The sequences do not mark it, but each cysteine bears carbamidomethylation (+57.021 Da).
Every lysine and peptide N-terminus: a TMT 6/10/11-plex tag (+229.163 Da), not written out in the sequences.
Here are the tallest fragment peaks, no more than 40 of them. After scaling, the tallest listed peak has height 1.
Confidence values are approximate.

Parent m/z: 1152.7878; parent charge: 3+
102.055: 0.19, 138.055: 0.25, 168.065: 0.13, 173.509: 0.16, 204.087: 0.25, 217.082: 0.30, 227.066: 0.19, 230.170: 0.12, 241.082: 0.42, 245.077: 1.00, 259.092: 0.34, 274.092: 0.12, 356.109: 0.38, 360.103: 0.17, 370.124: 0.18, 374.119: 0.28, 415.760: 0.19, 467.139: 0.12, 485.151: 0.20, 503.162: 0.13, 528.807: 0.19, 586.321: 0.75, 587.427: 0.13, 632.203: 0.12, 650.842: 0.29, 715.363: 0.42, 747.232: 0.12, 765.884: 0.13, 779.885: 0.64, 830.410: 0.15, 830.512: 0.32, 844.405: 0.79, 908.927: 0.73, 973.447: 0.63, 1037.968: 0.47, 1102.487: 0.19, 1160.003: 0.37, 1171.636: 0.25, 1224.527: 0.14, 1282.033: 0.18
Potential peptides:
1. KNEPEDEEEEEEEEDEDEEEEDED (confidence 0.99)
Chemical formula: C131[13C]8H204N28[15N]2O72 | Explained intensity: 81% | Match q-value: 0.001 | Taxon: Homo sapiens | Observed mass: 3455.342 Da
Fragment assignments:
102.055: 0.19 (immonium E), 138.055: 0.25 (unassigned), 168.065: 0.13 (unassigned), 173.509: 0.16 (unassigned), 204.087: 0.25 (unassigned), 217.082: 0.30 (unassigned), 227.066: 0.19 (unassigned), 230.170: 0.12 (whole tag), 241.082: 0.42 (EE-H2O internal), 245.077: 1.00 (y2-H2O), 259.092: 0.34 (EE internal), 274.092: 0.12 (unassigned), 356.109: 0.38 (EDE-H2O internal), 360.103: 0.17 (y3-H2O), 370.124: 0.18 (unassigned), 374.119: 0.28 (EDE internal), 415.760: 0.19 (b3++), 467.139: 0.12 (unassigned), 485.151: 0.20 (unassigned), 503.162: 0.13 (EDEE internal), 528.807: 0.19 (b5++), 586.321: 0.75 (b6++), 587.427: 0.13 (b1), 632.203: 0.12 (unassigned), 650.842: 0.29 (b7++), 715.363: 0.42 (b8++), 747.232: 0.12 (y6-H2O), 765.884: 0.13 (unassigned), 779.885: 0.64 (b9++), 830.410: 0.15 (unassigned), 830.512: 0.32 (b3), 844.405: 0.79 (b10++), 908.927: 0.73 (b11++), 973.447: 0.63 (b12++), 1037.968: 0.47 (b13++), 1102.487: 0.19 (b14++), 1160.003: 0.37 (b15++), 1171.636: 0.25 (b6), 1224.527: 0.14 (b16++), 1282.033: 0.18 (b17++)

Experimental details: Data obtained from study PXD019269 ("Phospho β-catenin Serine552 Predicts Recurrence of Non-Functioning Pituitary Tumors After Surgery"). The sample under study is from Homo sapiens. Sample conditions: material: pituitary tumour tissue; clinical group: non-functioning pituitary tumour; extract: TiO2 phosphopeptide enrichment; tmt channels: non-invasive/non-recurrent (126), invasive (127, 129), recurrent (130); fraction: bRPLC fraction 8. The protease used was trypsin. Fragmentation was carried out by HCD, with LTQ Orbitrap as the instrument.